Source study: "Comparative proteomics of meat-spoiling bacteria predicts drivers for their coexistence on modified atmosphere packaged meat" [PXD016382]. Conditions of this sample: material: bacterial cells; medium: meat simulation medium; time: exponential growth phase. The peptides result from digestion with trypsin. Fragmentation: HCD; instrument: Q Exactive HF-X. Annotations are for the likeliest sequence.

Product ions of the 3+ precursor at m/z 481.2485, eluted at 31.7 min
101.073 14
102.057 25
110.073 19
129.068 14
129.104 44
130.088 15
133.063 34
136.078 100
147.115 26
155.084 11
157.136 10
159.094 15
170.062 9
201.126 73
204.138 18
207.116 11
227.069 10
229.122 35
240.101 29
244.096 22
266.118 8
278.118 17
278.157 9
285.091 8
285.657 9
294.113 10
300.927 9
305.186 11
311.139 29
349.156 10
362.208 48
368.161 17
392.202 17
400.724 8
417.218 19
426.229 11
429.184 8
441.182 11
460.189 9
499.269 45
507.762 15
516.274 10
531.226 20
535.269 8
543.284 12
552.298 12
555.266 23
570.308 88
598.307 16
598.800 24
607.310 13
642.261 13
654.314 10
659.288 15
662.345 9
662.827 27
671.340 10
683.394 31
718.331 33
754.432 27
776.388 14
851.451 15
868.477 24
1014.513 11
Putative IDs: unassigned
Precursor neutral mass: 1440.724 Da